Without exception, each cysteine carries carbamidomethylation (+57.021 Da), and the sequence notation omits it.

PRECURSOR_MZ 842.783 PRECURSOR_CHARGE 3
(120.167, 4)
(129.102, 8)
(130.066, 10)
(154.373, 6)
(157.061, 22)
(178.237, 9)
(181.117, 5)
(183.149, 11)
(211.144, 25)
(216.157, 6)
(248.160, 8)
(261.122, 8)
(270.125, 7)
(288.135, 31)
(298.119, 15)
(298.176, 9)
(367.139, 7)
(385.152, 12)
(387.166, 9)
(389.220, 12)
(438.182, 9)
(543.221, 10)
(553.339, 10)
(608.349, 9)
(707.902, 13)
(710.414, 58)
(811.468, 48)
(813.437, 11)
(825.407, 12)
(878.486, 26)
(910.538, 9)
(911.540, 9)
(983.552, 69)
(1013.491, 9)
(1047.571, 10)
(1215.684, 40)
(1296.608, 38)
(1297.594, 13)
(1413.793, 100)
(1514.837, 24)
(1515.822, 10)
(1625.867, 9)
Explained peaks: {"y15": 1413.793, "y20++": 983.552, "y8": 710.414, "y9": 811.468, "y13": 1215.684, "a2": 288.135, "y18++": 878.486, "PL internal": 211.144, "y16": 1514.837, "b2-H2O": 298.119, "b3-H2O": 385.152, "y17-NH3++": 813.437, "PL-CO internal": 183.149, "b5-H2O": 543.221, "PLLQT internal": 553.339, "y10 isotope": 911.540, "y17-NH3": 1625.867, "y10": 910.538, "y13++": 608.349, "SPL internal": 298.176, "y1-H2O": 129.102}
Call: EWSASPLLQTPTPAHVTPGGPAALK
Confidence: fairly confident, 90%
Modifications: none; Theoretical neutral mass: 2525.3278 Da; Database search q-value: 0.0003; From protein: Transcriptional activator Myb isoform X1 (LOC113499714, A0A7E5W619); Position in protein: 469-493; Measured neutral mass: 2525.327 Da; Order not shown by the fragments: E1-S5, P6-L7, L8-Q9, P11-T12, P13-H15, P18-K25

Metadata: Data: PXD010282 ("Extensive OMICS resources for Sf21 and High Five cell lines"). Species listed for the study: Spodoptera frugiperda and Trichoplusia ni. Proteins were cut into peptides with trypsin. Fragments with a clear isotope pattern were recalculated as singly charged ions.